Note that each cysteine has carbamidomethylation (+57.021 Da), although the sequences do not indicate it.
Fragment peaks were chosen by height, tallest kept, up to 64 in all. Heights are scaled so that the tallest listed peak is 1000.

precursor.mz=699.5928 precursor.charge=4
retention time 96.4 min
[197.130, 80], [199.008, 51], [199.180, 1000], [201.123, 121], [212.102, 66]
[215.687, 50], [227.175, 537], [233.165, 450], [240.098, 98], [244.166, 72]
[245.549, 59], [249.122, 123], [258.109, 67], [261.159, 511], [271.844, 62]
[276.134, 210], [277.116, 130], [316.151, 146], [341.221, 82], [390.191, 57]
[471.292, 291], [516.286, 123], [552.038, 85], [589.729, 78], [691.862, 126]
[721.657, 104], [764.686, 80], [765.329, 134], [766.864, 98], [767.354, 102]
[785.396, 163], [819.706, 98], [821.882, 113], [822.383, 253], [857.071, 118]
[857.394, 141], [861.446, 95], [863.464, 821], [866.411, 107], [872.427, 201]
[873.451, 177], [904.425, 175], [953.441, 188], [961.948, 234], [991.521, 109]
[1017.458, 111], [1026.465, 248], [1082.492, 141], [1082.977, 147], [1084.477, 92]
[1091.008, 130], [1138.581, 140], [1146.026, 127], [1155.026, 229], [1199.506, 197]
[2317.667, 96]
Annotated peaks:
y4: 471.292
y7: 785.396
y8: 872.427
y14++: 766.864
y16++: 904.425
y17++: 961.948
y18++: 1026.465
y20++: 1155.026
y22+++: 857.071
b2: 227.175
y15-H2O++: 821.882
y15-NH3++: 822.383
y17-NH3++: 953.441
y18-H2O++: 1017.458
y20-H2O++: 1146.026
a2: 199.180
internal LS: 201.123
internal PN: 212.102
internal IF-CO: 233.165
internal EQ-H2O: 240.098
internal FE-CO: 249.122
internal EQ: 258.109
internal IF: 261.159
internal FQ: 276.134
internal FE: 277.116
First choice: IIIFEQEN(+0.98)FQGHSHELSGPCPNLK 0.85 or another sequence or form 0.15
Modifications: deamidation on N8; Monoisotopic mass: 2794.3385 Da; Explained intensity: 60%; Protein match: Beta-crystallin B2 (Crybb2, P62696); Taxon: Mus musculus; Neutral mass: 2794.342 Da

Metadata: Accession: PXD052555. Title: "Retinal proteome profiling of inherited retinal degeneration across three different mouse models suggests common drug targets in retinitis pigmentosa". Sample organism: Mus musculus. Sample details: material: retina; genotype: Pde6b rd10 homozygous; health: retinitis pigmentosa model; time: postnatal day 38; setting: dark rearing to postnatal day 28, then cyclic light rearing for 9 days; sex: female. Peptides were generated by digestion with trypsin. Instrument and fragmentation method: Q Exactive, HCD.